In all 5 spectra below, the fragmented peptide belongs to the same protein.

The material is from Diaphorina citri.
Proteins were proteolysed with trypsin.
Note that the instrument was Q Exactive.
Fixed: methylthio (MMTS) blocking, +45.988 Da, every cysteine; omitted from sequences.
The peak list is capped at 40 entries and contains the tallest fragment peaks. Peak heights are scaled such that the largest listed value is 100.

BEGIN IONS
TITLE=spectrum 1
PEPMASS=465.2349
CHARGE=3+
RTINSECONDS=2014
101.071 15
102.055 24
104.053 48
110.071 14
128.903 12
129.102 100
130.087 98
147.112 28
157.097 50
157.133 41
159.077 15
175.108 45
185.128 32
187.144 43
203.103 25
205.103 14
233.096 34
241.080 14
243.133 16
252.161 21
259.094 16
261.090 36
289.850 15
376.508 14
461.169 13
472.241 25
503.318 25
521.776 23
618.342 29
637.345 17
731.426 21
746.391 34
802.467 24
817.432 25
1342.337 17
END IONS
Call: TTMEEAIDDKIK
Estimated confidence: confident, 99%
Explained peaks:
mz,ion
102.055,Imm-E
104.053,Imm-M
129.102,y1-18
130.087,y1-17
147.112,y1
175.108,a2
203.103,b2
252.161,y4^2
461.169,internal MEEA
472.241,internal IDDK
503.318,y4
521.776,y9-18^2
618.342,y5
731.426,y6
802.467,y7

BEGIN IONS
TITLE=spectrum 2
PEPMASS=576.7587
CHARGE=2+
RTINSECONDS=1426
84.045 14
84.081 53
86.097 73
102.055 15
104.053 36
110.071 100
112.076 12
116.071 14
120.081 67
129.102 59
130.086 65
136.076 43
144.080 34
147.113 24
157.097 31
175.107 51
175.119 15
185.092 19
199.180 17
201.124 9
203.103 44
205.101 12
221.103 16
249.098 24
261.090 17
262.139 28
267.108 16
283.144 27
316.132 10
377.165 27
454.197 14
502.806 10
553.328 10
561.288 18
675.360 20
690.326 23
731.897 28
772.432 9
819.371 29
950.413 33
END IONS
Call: TTMEEAIDDK
Estimated confidence: confident, 99%
Explained peaks:
mz,ion
84.045,Imm-E-18
84.081,Imm-K-17
86.097,Imm-L/I
102.055,Imm-E
104.053,Imm-M
129.102,y1-18
130.086,y1-17
147.113,y1
175.107,a2
185.092,b2-18
203.103,b2
261.090,internal ME
262.139,y2
316.132,b3-18
377.165,y3
561.288,y5
690.326,y6
819.371,y7
950.413,y8

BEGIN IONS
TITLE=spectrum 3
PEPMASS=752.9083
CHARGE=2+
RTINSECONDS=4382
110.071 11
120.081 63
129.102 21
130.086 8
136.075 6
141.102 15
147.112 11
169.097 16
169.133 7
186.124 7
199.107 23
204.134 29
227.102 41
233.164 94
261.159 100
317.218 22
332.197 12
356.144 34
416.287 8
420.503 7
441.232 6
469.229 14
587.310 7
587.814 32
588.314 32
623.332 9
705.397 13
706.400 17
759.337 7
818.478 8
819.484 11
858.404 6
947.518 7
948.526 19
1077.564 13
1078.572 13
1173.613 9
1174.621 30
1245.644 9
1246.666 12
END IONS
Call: IFAPEEISAMVLGK
Estimated confidence: confident, 99%
Explained peaks:
mz,ion
120.081,Imm-F
129.102,y1-18
130.086,y1-17
141.102,internal AP-28
147.112,y1
169.097,internal AP
186.124,y2-18
199.107,internal PE-28
204.134,y2
227.102,internal PE
233.164,a2
261.159,b2
317.218,y3
332.197,b3
356.144,internal PEE
416.287,y4
469.229,internal PEEI
587.310,y11^2
705.397,y7
818.478,y8
947.518,y9
1173.613,y11

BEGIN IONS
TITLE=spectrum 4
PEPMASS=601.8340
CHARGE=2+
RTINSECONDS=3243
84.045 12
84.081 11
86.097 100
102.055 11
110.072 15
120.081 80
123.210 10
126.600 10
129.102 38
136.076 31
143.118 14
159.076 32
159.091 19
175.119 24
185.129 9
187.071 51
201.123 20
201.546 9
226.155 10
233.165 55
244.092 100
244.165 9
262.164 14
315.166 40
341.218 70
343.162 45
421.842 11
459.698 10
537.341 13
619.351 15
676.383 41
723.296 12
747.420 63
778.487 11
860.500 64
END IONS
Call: DAGVIAGLTVMR
Estimated confidence: confident, 99%
Explained peaks:
mz,ion
86.097,Imm-L/I
159.076,a2
175.119,y1
185.129,internal IA
187.071,b2
201.123,internal TV
244.092,b3
315.166,a4
341.218,internal AGVI
343.162,b4
619.351,y5
676.383,y6
747.420,y7
860.500,y8

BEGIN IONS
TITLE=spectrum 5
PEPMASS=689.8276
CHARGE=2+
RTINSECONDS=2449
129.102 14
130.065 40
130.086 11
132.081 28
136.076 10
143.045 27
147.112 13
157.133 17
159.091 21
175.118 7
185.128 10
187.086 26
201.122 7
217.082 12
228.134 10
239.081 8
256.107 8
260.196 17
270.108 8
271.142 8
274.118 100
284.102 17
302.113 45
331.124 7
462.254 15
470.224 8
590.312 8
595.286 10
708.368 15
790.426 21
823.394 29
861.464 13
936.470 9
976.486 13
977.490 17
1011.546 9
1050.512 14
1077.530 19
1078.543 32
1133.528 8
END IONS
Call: DWTDATVQSDIK
Estimated confidence: confident, 99%
Explained peaks:
mz,ion
129.102,y1-18
130.086,y1-17
147.112,y1
159.091,Imm-W
201.122,internal TV
217.082,internal TD
228.134,internal VQ
260.196,y2
274.118,a2
284.102,b2-18
302.113,b2
331.124,internal QSD
462.254,y4
590.312,y5
790.426,y7
861.464,y8
976.486,y9
1077.530,y10

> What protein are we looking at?
LOW QUALITY PROTEIN: endoplasmic reticulum chaperone BiP-like (LOC103513817, A0A1S3D8X3).

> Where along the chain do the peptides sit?
DWTDATVQSDIK (104-115), IFAPEEISAMVLGK (142-155), DAGVIAGLTVMR (189-200), TTMEEAIDDK (600-609), TTMEEAIDDKIK (600-611).

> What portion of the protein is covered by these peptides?
Coverage: 50 of 662 residues, 8%.